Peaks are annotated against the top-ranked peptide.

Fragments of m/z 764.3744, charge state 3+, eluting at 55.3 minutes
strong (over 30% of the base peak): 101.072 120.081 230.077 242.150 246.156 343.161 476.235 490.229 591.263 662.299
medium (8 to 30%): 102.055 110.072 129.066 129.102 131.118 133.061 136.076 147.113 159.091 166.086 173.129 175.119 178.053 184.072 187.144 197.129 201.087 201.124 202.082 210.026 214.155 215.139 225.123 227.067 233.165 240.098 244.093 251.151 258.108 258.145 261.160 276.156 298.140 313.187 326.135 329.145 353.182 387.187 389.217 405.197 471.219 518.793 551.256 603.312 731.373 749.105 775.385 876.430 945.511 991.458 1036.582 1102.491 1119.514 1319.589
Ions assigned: 147.113 -> y1; 276.156 -> y2; 405.197 -> y3; 476.235 -> y4; 591.263 -> y5; 662.299 -> y6; 775.385 -> y7; 876.430 -> y8; 991.458 -> y9; 1119.514 -> y10; 1319.589 -> y12; 230.077 -> b2; 343.161 -> b3; 490.229 -> b4; 603.312 -> b5; 731.373 -> b6; 129.102 -> y1-H2O; 258.145 -> y2-H2O; 387.187 -> y3-H2O; 1102.491 -> y10-NH3; 551.256 -> y10-H2O 2+; 326.135 -> b3-NH3; 202.082 -> a2; 187.144 -> internal-TL-CO; 197.129 -> internal-TL-H2O; 201.087 -> internal-AE; 214.155 -> internal-LQ-CO; 215.139 -> internal-TL; 233.165 -> internal-IF-CO; 240.098 -> internal-EQ-H2O; 242.150 -> internal-LQ; 244.093 -> internal-QD; 258.108 -> internal-EQ; 261.160 -> internal-IF; 313.187 -> internal-LQA; 329.145 -> internal-QAE; 389.217 -> internal-FLQ; 101.072 -> immonium Q; 102.055 -> immonium E; 120.081 -> immonium F
Putative peptide: NDIFLQLQAEQDTLADAEEK (confidence 99%)
Formula: C98H155N25O38 | Calculated mass: 2290.0965 Da | Error: +2.1 ppm | Matched intensity: 74% | Bond coverage: 16 of 19 | Observed mass: 2290.101 Da

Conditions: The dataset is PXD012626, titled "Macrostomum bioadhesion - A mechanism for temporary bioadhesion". Origin (species): Macrostomum lignano. Experimental condition: strain: DV1; material: tail tissue; extract: deglycosylated. Proteolysis was carried out with trypsin. MS2 spectra: HCD, acquired on Q Exactive.